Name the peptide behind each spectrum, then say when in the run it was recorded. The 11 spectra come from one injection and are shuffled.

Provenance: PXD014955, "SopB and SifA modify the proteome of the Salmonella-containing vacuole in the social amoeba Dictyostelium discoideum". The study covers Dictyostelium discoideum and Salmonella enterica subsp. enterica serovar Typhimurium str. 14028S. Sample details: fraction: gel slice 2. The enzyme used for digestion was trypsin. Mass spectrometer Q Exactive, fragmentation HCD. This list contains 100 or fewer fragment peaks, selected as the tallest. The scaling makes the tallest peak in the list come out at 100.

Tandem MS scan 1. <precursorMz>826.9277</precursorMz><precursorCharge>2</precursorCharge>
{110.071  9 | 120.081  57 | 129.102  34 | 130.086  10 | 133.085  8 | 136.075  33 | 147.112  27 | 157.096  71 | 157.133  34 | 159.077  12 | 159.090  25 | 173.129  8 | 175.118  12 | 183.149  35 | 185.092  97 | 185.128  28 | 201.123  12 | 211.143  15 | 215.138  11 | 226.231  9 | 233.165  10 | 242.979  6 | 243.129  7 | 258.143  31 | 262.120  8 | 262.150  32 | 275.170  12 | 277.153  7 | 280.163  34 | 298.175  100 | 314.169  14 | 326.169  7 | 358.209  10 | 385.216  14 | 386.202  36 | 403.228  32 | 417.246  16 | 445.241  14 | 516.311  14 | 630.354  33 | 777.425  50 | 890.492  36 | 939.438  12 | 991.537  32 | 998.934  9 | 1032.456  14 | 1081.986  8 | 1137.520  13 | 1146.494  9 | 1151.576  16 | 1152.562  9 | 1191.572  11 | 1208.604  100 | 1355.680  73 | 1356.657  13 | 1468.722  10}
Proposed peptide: SPLFGC[+57.0215]TLFNIQQK
Probability correct: 99%
Peaks accounted for:
- 120.08: imm. F
- 129.10: y1-H2O
- 130.09: y1-NH3
- 147.11: y1
- 157.10: a2
- 183.15: int(PL-CO)
- 185.09: b2
- 211.14: int(PL)
- 215.14: int(TL)
- 258.14: y2-NH3
- 262.12: int(FN)
- 275.17: y2
- 280.16: b3-H2O
- 298.18: b3
- 358.21: int(PLF)
- 385.22: y3-H2O
- 386.20: y3-NH3
- 403.23: y3
- 417.25: a4
- 445.24: b4
- 516.31: y4
- 630.35: y5
- 777.43: y6
- 1137.52: b10
- 1151.58: y9
- 1191.57: y10-NH3
- 1208.60: y10
- 1355.68: y11
Retention time: 18.9 min

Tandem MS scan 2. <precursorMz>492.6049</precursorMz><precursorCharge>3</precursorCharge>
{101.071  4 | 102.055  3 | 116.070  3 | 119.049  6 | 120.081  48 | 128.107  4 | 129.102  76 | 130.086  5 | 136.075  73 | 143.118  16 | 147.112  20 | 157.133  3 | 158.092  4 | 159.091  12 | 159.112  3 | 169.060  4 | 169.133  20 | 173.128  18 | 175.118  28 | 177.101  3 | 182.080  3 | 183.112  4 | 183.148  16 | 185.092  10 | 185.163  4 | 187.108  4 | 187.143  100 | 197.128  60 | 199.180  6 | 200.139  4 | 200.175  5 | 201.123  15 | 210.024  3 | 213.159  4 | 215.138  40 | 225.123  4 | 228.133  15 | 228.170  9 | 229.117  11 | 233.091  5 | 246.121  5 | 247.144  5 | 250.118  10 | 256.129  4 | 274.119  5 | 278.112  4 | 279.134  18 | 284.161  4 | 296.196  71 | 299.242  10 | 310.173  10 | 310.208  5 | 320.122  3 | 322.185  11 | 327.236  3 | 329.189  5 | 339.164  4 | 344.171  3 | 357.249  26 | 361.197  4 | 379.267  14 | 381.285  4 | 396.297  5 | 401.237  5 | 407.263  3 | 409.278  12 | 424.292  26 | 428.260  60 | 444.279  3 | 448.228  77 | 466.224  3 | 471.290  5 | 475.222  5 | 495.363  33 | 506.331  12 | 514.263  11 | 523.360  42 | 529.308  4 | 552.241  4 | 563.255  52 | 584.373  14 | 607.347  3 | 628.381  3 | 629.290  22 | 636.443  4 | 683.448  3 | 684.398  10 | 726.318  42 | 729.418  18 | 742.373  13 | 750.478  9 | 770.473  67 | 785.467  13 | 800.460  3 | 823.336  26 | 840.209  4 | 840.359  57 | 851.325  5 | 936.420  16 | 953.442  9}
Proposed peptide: KVPVVINYDSWR
Probability correct: 99%
Peaks accounted for:
- 136.08: imm. Y
- 158.09: y1-NH3
- 159.09: imm. W
- 175.12: y1
- 200.18: a2
- 228.17: b2
- 296.20: int(VPV)
- 310.21: b6-NH3 2+
- 344.17: y2-NH3
- 361.20: y2
- 396.30: a4
- 407.26: b4-NH3
- 409.28: int(PVVI)
- 424.29: b4
- 448.23: y3
- 495.36: a5
- 506.33: b5-NH3
- 523.36: b5
- 563.26: y4
- 636.44: b6
- 726.32: y5
- 750.48: b7
- 823.34: y6-NH3
- 840.36: y6
- 936.42: y7-NH3
- 953.44: y7
Retention time: 13.9 min

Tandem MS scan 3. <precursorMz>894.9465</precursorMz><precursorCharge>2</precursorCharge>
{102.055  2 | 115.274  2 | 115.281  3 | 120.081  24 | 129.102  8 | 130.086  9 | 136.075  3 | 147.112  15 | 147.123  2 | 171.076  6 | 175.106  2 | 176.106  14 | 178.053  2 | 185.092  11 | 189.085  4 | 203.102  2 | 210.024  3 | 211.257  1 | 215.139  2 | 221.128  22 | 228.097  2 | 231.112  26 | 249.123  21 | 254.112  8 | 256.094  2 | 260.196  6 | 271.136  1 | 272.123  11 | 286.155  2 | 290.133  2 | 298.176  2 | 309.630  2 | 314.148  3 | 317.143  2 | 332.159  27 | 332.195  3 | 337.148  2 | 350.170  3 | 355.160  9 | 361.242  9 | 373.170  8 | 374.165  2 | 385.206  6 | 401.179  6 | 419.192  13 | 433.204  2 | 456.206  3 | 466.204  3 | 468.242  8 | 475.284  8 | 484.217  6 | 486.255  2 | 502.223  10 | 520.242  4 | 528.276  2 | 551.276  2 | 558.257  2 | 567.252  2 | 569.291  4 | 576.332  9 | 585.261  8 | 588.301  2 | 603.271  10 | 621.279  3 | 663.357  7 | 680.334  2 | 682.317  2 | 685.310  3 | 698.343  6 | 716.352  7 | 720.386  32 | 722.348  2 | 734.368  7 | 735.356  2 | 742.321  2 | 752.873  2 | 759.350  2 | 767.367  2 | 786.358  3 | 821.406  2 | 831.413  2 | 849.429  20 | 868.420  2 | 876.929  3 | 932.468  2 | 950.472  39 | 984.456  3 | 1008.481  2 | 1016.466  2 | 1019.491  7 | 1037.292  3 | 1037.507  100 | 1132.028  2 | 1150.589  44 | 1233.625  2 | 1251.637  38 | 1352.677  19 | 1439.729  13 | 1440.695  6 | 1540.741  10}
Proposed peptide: FTTSTTLSTEGSTNTIK
Probability correct: 99%
Peaks accounted for:
- 102.06: imm. E
- 120.08: imm. F
- 129.10: y1-H2O
- 130.09: y1-NH3
- 147.11: y1
- 171.08: int(TS-H2O)
- 175.11: int(TT-CO)
- 185.09: int(TT-H2O)
- 189.09: int(TS)
- 203.10: int(TT)
- 215.14: int(TL)
- 221.13: a2
- 231.11: b2-H2O
- 249.12: b2
- 260.20: y2
- 272.12: int(TTS-H2O)
- 290.13: int(TTS)
- 317.14: int(TNT)
- 332.16: b3-H2O
- 350.17: b3
- 361.24: y3
- 419.19: b4-H2O
- 475.28: y4
- 520.24: b5-H2O
- 576.33: y5
- 621.28: b6-H2O
- 663.36: y6
- 720.39: y7
- 734.37: b7-H2O
- 821.41: y16 2+
- 831.41: y8-H2O
- 849.43: y8
- 932.47: y9-H2O
- 950.47: y9
- 1019.49: y10-H2O
- 1037.51: y10
- 1150.59: y11
- 1233.63: y12-H2O
- 1251.64: y12
- 1352.68: y13
- 1439.73: y14
Retention time: 11.1 min

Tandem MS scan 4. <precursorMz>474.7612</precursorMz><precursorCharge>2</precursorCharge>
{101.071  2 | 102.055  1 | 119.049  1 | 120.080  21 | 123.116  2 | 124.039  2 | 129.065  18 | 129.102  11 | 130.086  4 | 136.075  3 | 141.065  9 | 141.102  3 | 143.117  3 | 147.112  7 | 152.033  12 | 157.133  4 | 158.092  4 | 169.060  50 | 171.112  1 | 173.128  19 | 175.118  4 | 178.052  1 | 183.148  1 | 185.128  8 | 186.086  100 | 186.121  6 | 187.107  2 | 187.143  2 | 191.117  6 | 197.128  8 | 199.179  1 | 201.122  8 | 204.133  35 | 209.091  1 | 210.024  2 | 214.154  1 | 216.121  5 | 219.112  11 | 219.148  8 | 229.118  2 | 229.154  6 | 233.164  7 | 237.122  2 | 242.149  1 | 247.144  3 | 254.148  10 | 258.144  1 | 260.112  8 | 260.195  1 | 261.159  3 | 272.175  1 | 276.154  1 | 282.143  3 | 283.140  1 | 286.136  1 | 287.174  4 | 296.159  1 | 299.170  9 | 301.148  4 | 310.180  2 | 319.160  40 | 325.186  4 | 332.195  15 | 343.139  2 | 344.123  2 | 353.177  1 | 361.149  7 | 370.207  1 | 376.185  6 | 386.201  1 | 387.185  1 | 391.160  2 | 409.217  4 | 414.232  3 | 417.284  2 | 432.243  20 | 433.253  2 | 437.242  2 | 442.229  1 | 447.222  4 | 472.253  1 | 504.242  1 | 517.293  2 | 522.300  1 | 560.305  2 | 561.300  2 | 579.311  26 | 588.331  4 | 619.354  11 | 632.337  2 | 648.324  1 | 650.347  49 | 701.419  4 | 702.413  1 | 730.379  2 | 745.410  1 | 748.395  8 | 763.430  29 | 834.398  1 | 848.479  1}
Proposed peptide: GQIAFIDGK
Probability correct: 99%
Peaks accounted for:
- 101.07: imm. Q
- 120.08: imm. F
- 129.10: y1-H2O
- 130.09: y1-NH3
- 147.11: y1
- 157.13: int(IA-CO)
- 158.09: a2
- 169.06: b2-NH3
- 185.13: int(IA)
- 186.09: b2
- 186.12: y2-H2O
- 187.11: y2-NH3
- 191.12: int(AF-CO)
- 201.12: int(ID-CO)
- 204.13: y2
- 214.15: int(QI-CO)
- 219.11: int(AF)
- 229.12: int(ID)
- 233.16: int(FI-CO)
- 242.15: int(QI)
- 261.16: int(FI)
- 282.14: b3-NH3
- 286.14: int(IDG)
- 299.17: b3
- 301.15: y3-H2O
- 319.16: y3
- 332.20: int(IAF)
- 353.18: b4-NH3
- 370.21: b4
- 376.19: int(FID)
- 414.23: y4-H2O
- 432.24: y4
- 437.24: y8-H2O 2+
- 447.22: int(AFID)
- 561.30: y5-H2O
- 579.31: y5
- 632.34: y6-H2O
- 650.35: y6
- 763.43: y7
Retention time: 11.3 min

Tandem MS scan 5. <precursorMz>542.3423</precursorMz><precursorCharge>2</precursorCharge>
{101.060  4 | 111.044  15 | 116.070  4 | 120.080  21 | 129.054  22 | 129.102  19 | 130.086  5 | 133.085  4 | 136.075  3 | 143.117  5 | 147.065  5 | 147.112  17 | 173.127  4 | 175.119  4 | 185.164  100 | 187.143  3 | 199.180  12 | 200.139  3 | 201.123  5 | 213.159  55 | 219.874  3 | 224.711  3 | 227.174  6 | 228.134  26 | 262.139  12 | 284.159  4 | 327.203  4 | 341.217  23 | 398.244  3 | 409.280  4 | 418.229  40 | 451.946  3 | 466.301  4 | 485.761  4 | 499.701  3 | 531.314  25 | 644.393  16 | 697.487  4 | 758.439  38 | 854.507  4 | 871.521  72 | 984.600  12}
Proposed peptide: VLLNLLGVDK
Probability correct: 99%
Peaks accounted for:
- 129.10: y1-H2O
- 130.09: y1-NH3
- 147.11: y1
- 185.16: a2
- 199.18: int(LL-CO)
- 200.14: int(LN-CO)
- 213.16: b2
- 227.17: int(LL)
- 228.13: int(LN)
- 262.14: y2
- 341.22: int(LLN)
- 418.23: y4
- 531.31: y5
- 644.39: y6
- 758.44: y7
- 854.51: y8-NH3
- 871.52: y8
- 984.60: y9
Retention time: 17.5 min

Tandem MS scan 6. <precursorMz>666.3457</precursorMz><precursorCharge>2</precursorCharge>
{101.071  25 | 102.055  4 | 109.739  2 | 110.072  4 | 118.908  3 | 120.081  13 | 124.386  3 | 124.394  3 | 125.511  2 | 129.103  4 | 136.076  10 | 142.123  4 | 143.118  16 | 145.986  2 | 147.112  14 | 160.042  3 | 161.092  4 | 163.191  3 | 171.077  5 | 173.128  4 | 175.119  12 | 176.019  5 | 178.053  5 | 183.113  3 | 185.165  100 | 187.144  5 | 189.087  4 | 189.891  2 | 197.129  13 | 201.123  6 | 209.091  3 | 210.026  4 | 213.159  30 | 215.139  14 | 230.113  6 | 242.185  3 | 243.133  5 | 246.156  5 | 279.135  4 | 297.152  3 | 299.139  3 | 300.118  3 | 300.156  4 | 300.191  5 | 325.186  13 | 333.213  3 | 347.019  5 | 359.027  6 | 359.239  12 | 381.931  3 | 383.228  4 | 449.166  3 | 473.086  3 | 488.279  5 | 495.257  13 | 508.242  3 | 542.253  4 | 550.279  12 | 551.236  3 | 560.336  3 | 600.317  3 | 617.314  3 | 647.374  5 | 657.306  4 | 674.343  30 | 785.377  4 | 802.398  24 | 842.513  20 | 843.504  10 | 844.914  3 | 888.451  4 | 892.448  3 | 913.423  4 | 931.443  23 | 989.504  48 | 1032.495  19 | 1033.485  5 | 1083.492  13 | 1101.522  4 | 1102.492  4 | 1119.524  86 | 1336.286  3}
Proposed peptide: VISTEQGEELAR
Probability correct: 99%
Peaks accounted for:
- 101.07: imm. Q
- 102.06: imm. E
- 161.09: int(ST-CO)
- 171.08: int(ST-H2O)
- 173.13: int(IS-CO)
- 175.12: y1
- 183.11: int(IS-H2O)
- 185.17: a2
- 189.09: int(ST)
- 201.12: int(IS)
- 213.16: b2
- 215.14: int(EL-CO)
- 243.13: int(EL)
- 246.16: y2
- 300.19: b3
- 359.24: y3
- 383.23: b4-H2O
- 488.28: y4
- 508.24: y9-NH3 2+
- 674.34: y6
- 785.38: y7-NH3
- 802.40: y7
- 913.42: y8-H2O
- 931.44: y8
- 1032.50: y9
- 1101.52: y10-H2O
- 1102.49: y10-NH3
- 1119.52: y10
Retention time: 9.4 min

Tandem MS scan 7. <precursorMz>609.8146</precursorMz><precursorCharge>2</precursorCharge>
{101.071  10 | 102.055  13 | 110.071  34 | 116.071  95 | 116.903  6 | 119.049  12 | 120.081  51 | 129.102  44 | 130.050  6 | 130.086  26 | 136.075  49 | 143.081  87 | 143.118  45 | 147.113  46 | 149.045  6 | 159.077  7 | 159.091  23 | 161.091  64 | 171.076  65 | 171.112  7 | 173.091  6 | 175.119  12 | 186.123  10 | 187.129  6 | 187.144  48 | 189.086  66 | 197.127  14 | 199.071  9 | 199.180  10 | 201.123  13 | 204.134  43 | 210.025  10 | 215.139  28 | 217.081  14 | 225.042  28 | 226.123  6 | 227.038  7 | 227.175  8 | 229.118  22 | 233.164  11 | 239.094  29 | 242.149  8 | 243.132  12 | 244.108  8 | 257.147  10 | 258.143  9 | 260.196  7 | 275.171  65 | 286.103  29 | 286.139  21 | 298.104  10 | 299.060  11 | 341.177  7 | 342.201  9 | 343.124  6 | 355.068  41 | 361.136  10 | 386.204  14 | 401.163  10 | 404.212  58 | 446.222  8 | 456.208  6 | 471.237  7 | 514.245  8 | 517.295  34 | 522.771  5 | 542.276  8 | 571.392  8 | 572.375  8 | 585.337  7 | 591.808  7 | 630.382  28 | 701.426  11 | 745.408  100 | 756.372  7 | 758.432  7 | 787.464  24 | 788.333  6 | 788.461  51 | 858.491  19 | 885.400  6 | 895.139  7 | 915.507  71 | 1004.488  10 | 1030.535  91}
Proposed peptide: STDGLDLLEAGK
Probability correct: 99%
Peaks accounted for:
- 102.06: imm. E
- 129.10: y1-H2O
- 130.09: y1-NH3
- 143.12: int(GL-CO)
- 147.11: y1
- 161.09: a2
- 171.08: b2-H2O
- 171.11: int(GL)
- 186.12: y2-H2O
- 189.09: b2
- 199.07: int(TD-H2O)
- 199.18: int(LL-CO)
- 201.12: int(LD-CO)
- 204.13: y2
- 215.14: int(LE-CO)
- 217.08: int(TD)
- 227.18: int(LL)
- 229.12: int(LD)
- 243.13: int(LE)
- 258.14: y3-NH3
- 275.17: y3
- 286.10: b3-H2O
- 286.14: int(DGL)
- 342.20: int(LDL)
- 343.12: b4-H2O
- 361.14: b4
- 386.20: y4-H2O
- 401.16: int(DGLD)
- 404.21: y4
- 456.21: b5-H2O
- 517.30: y5
- 630.38: y6
- 745.41: y7
- 858.49: y8
- 915.51: y9
- 1030.54: y10
Retention time: 14.7 min

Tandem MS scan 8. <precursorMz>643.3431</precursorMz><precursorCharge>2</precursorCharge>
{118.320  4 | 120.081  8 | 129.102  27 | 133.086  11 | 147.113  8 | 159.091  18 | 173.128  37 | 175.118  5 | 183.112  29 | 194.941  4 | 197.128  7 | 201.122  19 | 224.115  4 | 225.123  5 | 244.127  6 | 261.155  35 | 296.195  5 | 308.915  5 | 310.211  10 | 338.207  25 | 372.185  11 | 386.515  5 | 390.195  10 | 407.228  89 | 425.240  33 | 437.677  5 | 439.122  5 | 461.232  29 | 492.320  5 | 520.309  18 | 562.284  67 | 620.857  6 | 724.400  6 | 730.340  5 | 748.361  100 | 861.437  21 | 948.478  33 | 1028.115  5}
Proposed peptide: [-17.0265]-QLISLWTAENK
Probability correct: 99%
Peaks accounted for:
- 129.10: y1-H2O
- 147.11: y1
- 159.09: imm. W
- 173.13: int(IS-CO)
- 183.11: int(IS-H2O)
- 197.13: a2
- 201.12: int(IS)
- 225.12: b2
- 244.13: y2-NH3
- 261.16: y2
- 310.21: a3
- 338.21: b3
- 372.19: y3-H2O
- 390.20: y3
- 407.23: b4-H2O
- 425.24: b4
- 461.23: y4
- 520.31: b5-H2O
- 562.28: y5
- 724.40: b6
- 730.34: y6-H2O
- 748.36: y6
- 861.44: y7
- 948.48: y8
Retention time: 22.1 min

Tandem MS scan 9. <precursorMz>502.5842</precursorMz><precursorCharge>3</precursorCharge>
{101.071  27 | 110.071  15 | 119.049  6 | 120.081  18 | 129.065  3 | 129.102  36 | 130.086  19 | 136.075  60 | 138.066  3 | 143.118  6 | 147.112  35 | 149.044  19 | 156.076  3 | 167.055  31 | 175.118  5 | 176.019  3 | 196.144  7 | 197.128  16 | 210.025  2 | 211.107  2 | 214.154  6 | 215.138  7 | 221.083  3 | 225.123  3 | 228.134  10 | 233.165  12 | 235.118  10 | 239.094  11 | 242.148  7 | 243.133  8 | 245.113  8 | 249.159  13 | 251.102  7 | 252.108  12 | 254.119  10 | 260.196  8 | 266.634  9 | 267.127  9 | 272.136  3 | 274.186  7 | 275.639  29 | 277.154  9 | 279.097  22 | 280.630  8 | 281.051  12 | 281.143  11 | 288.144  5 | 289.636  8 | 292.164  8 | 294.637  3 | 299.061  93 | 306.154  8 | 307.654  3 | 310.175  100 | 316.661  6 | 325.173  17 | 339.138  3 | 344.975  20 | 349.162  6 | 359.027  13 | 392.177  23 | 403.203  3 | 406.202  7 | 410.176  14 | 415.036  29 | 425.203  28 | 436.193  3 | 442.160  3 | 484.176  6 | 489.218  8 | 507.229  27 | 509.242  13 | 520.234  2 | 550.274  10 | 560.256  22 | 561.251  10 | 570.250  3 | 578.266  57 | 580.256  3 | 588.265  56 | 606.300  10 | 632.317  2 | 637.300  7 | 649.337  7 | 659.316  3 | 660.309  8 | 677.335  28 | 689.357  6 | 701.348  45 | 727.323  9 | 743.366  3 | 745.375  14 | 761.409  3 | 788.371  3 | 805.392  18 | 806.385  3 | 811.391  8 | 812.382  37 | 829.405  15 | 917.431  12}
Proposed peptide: APHNSAVQIYDYK
Probability correct: 99%
Peaks accounted for:
- 101.07: imm. Q
- 110.07: imm. H
- 129.10: y1-H2O
- 130.09: y1-NH3
- 136.08: imm. Y
- 147.11: y1
- 214.15: int(QI-CO)
- 228.13: int(VQ)
- 235.12: int(PH)
- 242.15: int(QI)
- 245.11: b5-H2O 2+
- 249.16: int(IY-CO)
- 251.10: int(YD-CO)
- 252.11: int(HN)
- 254.12: b5 2+
- 277.15: int(IY)
- 279.10: int(YD)
- 280.63: b6-H2O 2+
- 288.14: b3-H2O
- 289.64: b6 2+
- 292.16: y2-H2O
- 294.64: y4 2+
- 306.15: b3
- 310.18: y2
- 339.14: int(HNS)
- 349.16: int(PHN)
- 392.18: int(IYD)
- 403.20: b8 2+
- 406.20: y6-H2O 2+
- 410.18: int(HNSA)
- 425.20: y3
- 436.19: int(PHNS)
- 442.16: int(YDY)
- 489.22: b5-H2O
- 507.23: b5
- 550.27: a6
- 560.26: b6-H2O
- 570.25: y4-H2O
- 578.27: b6
- 588.27: y4
- 606.30: int(PHNSAV)
- 649.34: a7
- 660.31: b7-NH3
- 677.34: b7
- 701.35: y5
- 788.37: b8-NH3
- 805.39: b8
- 811.39: y6-H2O
- 812.38: y6-NH3
- 829.41: y6
Retention time: 9.2 min

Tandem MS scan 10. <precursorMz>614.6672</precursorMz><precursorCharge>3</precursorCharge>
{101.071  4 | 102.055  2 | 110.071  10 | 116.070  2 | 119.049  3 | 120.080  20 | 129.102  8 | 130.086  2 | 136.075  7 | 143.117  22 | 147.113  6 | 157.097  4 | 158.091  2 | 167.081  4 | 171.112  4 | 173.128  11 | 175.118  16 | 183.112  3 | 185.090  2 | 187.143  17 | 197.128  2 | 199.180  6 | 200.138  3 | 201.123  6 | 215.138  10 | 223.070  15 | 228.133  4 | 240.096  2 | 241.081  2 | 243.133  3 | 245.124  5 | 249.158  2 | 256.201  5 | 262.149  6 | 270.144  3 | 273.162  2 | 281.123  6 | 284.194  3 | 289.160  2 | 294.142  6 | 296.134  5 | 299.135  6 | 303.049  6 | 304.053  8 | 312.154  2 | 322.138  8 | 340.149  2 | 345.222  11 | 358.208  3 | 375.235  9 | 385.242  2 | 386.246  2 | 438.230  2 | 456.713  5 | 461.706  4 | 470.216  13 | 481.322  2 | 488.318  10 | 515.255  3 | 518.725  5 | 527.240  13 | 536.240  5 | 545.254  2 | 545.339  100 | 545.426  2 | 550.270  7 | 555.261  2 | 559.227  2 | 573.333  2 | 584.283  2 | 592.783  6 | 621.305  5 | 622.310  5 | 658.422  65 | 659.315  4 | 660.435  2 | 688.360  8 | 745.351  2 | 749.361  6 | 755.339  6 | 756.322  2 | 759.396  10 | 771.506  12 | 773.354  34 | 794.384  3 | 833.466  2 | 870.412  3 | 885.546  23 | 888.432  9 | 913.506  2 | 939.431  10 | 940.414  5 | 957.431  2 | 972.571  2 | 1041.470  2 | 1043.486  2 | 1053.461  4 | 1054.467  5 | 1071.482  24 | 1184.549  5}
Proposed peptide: TLYHGSNPSNILGILSR
Probability correct: 99%
Peaks accounted for:
- 110.07: imm. H
- 136.08: imm. Y
- 143.12: int(LG-CO)
- 157.10: int(PS-CO)
- 158.09: y1-NH3
- 167.08: int(PS-H2O)
- 171.11: int(LG)
- 175.12: y1
- 185.09: int(PS)
- 187.14: a2
- 197.13: b2-H2O
- 200.14: int(NI-CO)
- 215.14: b2
- 228.13: int(NI)
- 245.12: y2-NH3
- 262.15: y2
- 281.12: int(SNP-H2O)
- 284.19: int(ILG)
- 299.14: int(SNP)
- 358.21: y3-NH3
- 375.24: y3
- 470.22: b9-H2O 2+
- 488.32: y4
- 515.26: b4
- 527.24: b10-H2O 2+
- 536.24: b10 2+
- 545.34: y5
- 584.28: b11-NH3 2+
- 592.78: b11 2+
- 658.42: y6
- 659.32: b6
- 755.34: b7-H2O
- 756.32: b7-NH3
- 771.51: y7
- 773.35: b7
- 870.41: b8
- 885.55: y8
- 939.43: b9-H2O
- 940.41: b9-NH3
- 957.43: b9
- 972.57: y9
- 1043.49: a10
- 1053.46: b10-H2O
- 1054.47: b10-NH3
- 1071.48: b10
- 1184.55: b11
Likely also present: SISISVAGGGGGFGAAGGFGGR (3+, m/z 613.64): b2 201.12, y3 289.16, y6 550.27, y7 621.31, y9 749.36
Retention time: 16.7 min

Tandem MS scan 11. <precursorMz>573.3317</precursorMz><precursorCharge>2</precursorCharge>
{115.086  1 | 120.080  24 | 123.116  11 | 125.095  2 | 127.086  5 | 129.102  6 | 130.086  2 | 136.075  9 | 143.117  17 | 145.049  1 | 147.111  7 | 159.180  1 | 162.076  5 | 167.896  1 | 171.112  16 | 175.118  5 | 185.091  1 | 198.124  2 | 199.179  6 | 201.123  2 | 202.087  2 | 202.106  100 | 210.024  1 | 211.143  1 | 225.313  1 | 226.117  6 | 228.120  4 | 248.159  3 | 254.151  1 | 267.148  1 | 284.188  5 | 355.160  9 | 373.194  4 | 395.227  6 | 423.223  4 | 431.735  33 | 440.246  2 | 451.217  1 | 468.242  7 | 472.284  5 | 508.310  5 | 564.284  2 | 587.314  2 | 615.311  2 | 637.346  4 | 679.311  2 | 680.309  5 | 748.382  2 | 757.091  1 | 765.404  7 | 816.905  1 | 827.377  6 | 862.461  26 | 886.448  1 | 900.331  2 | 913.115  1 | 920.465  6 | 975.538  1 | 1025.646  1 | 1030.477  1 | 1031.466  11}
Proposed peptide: GLLPQEIFTK
Probability correct: 99%
Peaks accounted for:
- 120.08: imm. F
- 129.10: y1-H2O
- 130.09: y1-NH3
- 143.12: a2
- 147.11: y1
- 171.11: b2
- 248.16: y2
- 355.16: int(PQE)
- 395.23: y3
- 423.22: y7-NH3 2+
- 431.74: y7 2+
- 468.24: int(LPQE)
- 508.31: y4
- 615.31: int(PQEIF)
- 637.35: y5
- 748.38: y6-NH3
- 765.40: y6
- 862.46: y7
- 975.54: y8
Retention time: 16.6 min